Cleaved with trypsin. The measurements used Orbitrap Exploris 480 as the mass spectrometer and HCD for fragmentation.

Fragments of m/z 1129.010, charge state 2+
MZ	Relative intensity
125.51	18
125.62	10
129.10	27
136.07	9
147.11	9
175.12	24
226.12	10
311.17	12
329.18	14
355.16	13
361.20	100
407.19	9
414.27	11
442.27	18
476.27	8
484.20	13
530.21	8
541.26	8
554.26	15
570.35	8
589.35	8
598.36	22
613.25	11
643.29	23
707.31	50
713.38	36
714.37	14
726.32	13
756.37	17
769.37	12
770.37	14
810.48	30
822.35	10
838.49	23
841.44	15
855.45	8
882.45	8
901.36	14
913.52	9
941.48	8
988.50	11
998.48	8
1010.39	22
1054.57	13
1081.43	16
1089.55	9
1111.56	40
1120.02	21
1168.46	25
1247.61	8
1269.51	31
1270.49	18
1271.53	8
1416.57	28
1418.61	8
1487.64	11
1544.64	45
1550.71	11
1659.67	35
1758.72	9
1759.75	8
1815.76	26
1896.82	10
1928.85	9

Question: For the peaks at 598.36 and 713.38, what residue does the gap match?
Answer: Gap: 115.02 | Match: aspartate (D) | Residue mass: 115.03

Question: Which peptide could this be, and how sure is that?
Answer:
- KAELGVDGAFTSAGMDGSSDWR (prob. 99%)

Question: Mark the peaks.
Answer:
175.12  y1
361.20  y2
707.31  y6
822.35  y7
1010.39  y9
1081.43  y10
1168.46  y11
1269.51  y12
1416.57  y13
1544.64  y15
1659.67  y16
1758.72  y17
1815.76  y18
1928.85  y19
329.18  b3
442.27  b4
598.36  b6
713.38  b7
841.44  b9
988.50  b10
1089.55  b11
1247.61  b13
1550.71  b16
1896.82  b20
311.17  b3-H2O
414.27  a4
1120.02  parent-H2O++
407.19  internal AFTS

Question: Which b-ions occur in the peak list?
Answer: b3, b4, b6, b7, b9, b10, b11, b13, b16 and b20.

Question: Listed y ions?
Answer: y1, y2, y6, y7, y9, y10, y11, y12, y13, y15, y16, y17, y18 and y19.